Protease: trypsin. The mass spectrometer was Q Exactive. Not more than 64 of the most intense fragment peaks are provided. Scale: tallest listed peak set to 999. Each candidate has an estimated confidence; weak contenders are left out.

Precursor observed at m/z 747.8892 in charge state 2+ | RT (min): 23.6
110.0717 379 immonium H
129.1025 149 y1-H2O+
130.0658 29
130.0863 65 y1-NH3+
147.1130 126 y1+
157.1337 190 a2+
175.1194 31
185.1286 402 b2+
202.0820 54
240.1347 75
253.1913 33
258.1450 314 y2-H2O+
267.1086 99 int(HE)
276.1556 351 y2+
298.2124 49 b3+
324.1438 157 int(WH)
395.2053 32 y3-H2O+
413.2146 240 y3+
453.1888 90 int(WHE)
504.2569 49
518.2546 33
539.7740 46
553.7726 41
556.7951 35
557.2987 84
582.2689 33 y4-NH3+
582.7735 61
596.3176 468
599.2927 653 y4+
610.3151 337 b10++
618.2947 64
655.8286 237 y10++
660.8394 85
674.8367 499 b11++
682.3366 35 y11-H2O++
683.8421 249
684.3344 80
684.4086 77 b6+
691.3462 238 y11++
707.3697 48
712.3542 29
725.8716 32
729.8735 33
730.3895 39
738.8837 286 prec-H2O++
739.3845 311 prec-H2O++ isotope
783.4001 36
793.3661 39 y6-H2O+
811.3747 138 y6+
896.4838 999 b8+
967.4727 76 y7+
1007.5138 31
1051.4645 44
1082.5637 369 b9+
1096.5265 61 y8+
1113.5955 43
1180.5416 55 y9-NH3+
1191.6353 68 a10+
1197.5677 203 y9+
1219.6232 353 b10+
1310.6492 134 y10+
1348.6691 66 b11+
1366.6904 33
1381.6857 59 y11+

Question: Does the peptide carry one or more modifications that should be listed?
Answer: No.

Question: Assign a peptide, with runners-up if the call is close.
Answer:
* IAITERPDWHEK - very high